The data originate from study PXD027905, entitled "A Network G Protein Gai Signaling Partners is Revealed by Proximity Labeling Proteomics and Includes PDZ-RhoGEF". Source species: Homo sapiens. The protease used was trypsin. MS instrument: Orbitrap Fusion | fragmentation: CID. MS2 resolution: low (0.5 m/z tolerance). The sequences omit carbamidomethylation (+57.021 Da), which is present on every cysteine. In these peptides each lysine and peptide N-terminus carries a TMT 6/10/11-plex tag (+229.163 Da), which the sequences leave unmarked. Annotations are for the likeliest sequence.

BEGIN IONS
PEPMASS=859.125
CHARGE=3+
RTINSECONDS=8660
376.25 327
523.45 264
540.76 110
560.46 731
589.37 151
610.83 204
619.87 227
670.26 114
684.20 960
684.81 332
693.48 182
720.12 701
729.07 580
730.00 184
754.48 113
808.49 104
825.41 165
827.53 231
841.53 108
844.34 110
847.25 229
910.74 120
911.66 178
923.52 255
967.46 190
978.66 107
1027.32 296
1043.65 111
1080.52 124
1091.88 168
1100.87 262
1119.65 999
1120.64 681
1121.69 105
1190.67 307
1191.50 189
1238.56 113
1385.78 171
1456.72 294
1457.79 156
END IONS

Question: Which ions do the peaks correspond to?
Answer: y1 = 376.25, y2 = 523.45, y5 = 923.52, y7 = 1119.65, y8 = 1190.67, y10^2 = 720.12, b4 = 589.37, b7 = 967.46, b8 = 1080.52, b8^2 = 540.76, b10 = 1238.56, b10^2 = 619.87, b11 = 1385.78, b11^2 = 693.48, b12 = 1456.72, b12^2 = 729.07, b17^2 = 1027.32, b18^2 = 1100.87, b10-H2O^2 = 610.83, b11-H2O^2 = 684.20, b9-H2O^2 or y7^2 = 560.46, y7 13C = 1120.64, y8 13C = 1191.50, b12 13C = 1457.79

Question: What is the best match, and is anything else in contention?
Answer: {"SASNYSQLGTFAPVWDVFK": "near certain, 99%"}

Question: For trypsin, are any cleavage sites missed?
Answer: Count: 0.

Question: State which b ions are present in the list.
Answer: b4, b7, b8, b10, b11, b12, b17 and b18.